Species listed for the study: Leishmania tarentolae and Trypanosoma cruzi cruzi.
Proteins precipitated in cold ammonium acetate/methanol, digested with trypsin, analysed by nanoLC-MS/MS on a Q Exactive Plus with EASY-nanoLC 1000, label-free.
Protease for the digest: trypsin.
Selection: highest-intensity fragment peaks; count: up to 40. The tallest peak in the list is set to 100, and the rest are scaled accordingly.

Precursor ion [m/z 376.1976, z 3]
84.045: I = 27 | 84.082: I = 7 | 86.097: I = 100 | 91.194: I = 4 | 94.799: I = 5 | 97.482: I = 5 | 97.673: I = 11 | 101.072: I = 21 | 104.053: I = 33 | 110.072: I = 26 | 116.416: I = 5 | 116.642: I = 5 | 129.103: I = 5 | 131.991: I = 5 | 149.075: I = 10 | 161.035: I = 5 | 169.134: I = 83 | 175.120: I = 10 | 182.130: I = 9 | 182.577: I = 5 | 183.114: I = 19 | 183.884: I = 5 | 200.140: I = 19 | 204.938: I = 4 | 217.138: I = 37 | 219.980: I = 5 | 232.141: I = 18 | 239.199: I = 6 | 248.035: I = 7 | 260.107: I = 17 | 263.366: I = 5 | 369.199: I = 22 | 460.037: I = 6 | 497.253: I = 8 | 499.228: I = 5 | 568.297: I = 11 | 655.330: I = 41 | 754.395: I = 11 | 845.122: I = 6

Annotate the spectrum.
  84.045 imm. Q-NH3
  86.097 imm. L/I
  101.072 imm. Q
  104.053 imm. M
  110.072 imm. H
  175.120 y1
  217.138 a2
  232.141 y2
  260.107 int. MQ
  369.199 y3
  497.253 y4
  568.297 y5
  655.330 y6
  754.395 y7

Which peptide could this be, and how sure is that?
1. LMQVSAQHGR (very high, 99%)

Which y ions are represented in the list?
y1, y2, y3, y4, y5, y6 and y7.

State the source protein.
Uncharacterized protein (LtaPh_2822600, A0A640KM97, Leishmania tarentolae), residues 186 to 195.

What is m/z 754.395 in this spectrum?
m/z 754.395 is identified as y7, representing the last 7 residues (VSAQHGR), charge 1+.